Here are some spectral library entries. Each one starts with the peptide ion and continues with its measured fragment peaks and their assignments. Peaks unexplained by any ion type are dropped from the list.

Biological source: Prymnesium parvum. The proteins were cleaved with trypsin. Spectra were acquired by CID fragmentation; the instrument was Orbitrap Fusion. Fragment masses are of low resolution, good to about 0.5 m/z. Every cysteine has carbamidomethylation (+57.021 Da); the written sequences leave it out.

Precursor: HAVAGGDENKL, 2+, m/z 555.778
181.11	11	a2
209.13	89	b2
260.20	7	y2
290.18	43	b3-H2O
308.18	46	b3
374.31	21	y3
379.26	35	b4
436.24	8	b5
475.22	7	b6-H2O
490.28	10	b10++
493.28	8	b6
503.23	22	y4
504.29	6	y4 M+1
546.79	59	precursor-H2O++
608.34	50	b7
609.35	8	b7 M+1
732.40	27	y7
733.28	12	y7 M+1
737.38	52	b8
738.33	20	b8 M+1
803.44	69	y8
804.41	26	y8 M+1
851.41	41	b9
852.36	16	b9 M+1
902.47	100	y9
903.48	40	y9 M+1
973.56	24	y10
974.42	8	y10 M+1
Estimated probability: 0.99

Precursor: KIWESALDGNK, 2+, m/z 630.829
243.23	7	y2-H2O
300.21	10	y3-H2O
318.18	38	y3
400.25	33	a3
510.21	7	y9++
539.35	8	b4-H2O
540.37	11	b4-NH3
557.34	20	b4
621.81	100	precursor-H2O++
687.40	13	y7-NH3 or a6
704.42	28	y7
705.42	11	y7 M+1
828.44	9	b7
833.32	28	y8
943.53	44	b8
944.47	24	b8 M+1
1019.52	98	y9
1020.44	38	y9 M+1
1115.57	12	y10-NH3
1132.62	49	y10
1133.55	29	y10 M+1
Estimated probability: 0.99

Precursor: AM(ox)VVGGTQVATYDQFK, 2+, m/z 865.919
318.03	43	b3
446.25	29	a5
537.18	31	y4
700.18	41	y5
801.46	73	y6
841.49	34	b9-H2O
856.85	100	precursor-H2O++
872.38	43	y7
912.48	29	b10-H2O
930.54	39	b10
971.53	40	y8
1099.62	28	y9
1257.82	30	y11
1314.71	74	y12
1413.69	69	y13
Estimated probability: 0.99

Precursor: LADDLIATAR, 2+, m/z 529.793
157.17	10	a2 or y1-H2O
175.14	8	y1
185.20	22	b2
246.12	10	y2
300.19	14	b3
330.14	4	y3-NH3
347.18	31	y3
415.14	21	b4
418.26	90	y4
437.69	13	y8++
500.29	7	a5
510.24	11	b5-H2O
520.75	44	precursor-H2O++
623.30	5	b6-H2O
641.42	45	b6
644.53	9	y6
712.43	16	b7
759.52	13	y7
795.44	5	b8-H2O
813.44	6	b8
874.49	100	y8
945.63	5	y9
Estimated probability: 0.99

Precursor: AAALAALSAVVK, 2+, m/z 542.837
214.15	22	b3
228.19	6	y2-H2O
246.21	21	y2
299.25	16	a4
327.19	34	b4
345.28	24	y3
370.31	17	a5
398.26	61	b5
416.33	75	y4
441.31	5	a6
469.27	48	b6
471.76	10	y10++
485.32	4	y5-H2O
503.36	77	y5
533.79	27	precursor-H2O++
582.35	62	b7
616.45	54	y6
617.48	2	y6 M+1
651.42	11	b8-H2O
669.40	58	b8
670.28	2	b8 M+1
687.48	100	y7
722.48	10	b9-H2O
740.47	14	b9
758.54	94	y8
759.40	3	y8 M+1
839.51	34	b10
871.64	18	y9
920.58	3	b11-H2O
938.52	36	b11
942.63	16	y10
Estimated probability: 0.99